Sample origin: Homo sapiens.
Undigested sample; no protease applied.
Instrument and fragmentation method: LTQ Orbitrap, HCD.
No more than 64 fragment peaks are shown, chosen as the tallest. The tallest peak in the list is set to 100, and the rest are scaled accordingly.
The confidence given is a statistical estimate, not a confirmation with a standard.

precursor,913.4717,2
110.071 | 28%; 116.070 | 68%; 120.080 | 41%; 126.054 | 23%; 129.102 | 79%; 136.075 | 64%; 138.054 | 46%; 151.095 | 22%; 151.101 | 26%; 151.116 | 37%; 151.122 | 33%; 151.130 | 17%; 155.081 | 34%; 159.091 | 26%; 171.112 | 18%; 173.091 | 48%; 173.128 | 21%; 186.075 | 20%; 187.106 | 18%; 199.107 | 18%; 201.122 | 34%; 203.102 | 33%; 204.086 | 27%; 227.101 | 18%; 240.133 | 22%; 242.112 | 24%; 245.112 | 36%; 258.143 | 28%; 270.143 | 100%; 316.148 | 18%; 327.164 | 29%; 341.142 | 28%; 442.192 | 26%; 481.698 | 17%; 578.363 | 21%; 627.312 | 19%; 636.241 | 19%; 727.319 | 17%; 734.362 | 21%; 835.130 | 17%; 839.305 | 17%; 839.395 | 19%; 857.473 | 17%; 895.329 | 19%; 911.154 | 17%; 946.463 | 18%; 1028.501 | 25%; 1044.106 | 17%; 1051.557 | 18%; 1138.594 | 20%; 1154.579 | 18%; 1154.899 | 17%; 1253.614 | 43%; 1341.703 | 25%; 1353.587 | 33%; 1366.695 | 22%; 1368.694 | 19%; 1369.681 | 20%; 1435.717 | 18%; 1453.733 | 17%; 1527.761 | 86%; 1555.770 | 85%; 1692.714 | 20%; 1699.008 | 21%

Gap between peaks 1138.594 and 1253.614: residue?
Gap of 115.020 observed, consistent with residue mass 115.027 for aspartate (D).

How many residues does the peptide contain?
Its length is 17 residues.

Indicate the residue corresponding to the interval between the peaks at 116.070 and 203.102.
A residue mass of 87.032, that of serine (S), matches the observed gap of 87.032.

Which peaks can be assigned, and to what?
116.07 is y1; 203.10 is y2; 240.13 is b2; 578.36 is b5; 1138.59 is b10; 1253.61 is b11; 627.31 is b11²⁺; 1366.70 is b12; 1453.73 is b13; 242.11 is y3-H2O; 1435.72 is b13-H2O

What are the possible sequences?
[Gln->pyro-Glu]-QKPKISMQDVDLSLGSP [secure]

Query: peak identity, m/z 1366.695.
The identity of the m/z 1366.695 peak is b12: the first 12 residues (QKPKISMQDVDL), charge 1+.

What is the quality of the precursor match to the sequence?
The theoretical m/z is 913.4719, which gives an error of -0.2 ppm.

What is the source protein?
Neuroblast differentiation-associated protein AHNAK (AHNAK, Q09666), residues 496 to 512.

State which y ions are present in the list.
y1 and y2.